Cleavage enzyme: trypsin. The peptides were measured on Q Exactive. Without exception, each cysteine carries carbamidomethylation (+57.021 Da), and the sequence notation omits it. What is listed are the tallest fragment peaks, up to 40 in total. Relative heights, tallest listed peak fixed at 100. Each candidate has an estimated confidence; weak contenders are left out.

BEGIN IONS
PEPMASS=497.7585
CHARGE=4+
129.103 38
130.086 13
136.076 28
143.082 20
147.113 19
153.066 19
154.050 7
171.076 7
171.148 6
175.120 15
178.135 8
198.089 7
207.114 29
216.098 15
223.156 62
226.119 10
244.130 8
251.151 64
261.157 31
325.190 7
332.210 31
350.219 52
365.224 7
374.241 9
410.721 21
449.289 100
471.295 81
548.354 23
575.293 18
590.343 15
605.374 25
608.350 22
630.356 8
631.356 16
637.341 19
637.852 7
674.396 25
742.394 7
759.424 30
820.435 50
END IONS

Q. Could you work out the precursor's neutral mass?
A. That works out to 1987.005 Da: (m/z − 1.00728) × 4.

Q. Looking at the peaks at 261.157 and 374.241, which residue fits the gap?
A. They sit 113.084 apart, and that matches leucine or isoleucine (L/I) (residue mass 113.084).

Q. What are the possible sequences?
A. HIVVVGSM(ox)GGTNPDHPLNK
Probability correct: 0.99

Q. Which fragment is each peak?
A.
mz,ion
129.103,y1-H2O
130.086,y1-NH3
147.113,y1
198.089,int(TN-H2O)
216.098,int(TN)
223.156,a2
244.130,y2-NH3
251.151,b2
261.157,y2
325.190,int(PLN)
332.210,b3-H2O
350.219,b3
374.241,y3
410.721,y7++
449.289,b4
471.295,y4
548.354,b5
575.293,y11++
605.374,b6
608.350,y5
674.396,b7-H2O
820.435,y7

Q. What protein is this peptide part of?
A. Uncharacterized protein At5g02240 (At5g02240, Q94EG6), residues 127 to 145; number of other genes with the same peptide: 4.

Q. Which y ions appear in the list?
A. y1, y2, y3, y4, y5, y7 and y11.

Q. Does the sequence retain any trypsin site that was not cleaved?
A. There are none.

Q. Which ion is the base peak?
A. m/z 449.289, ion b4, the first 4 residues (HIVV), charge 1+.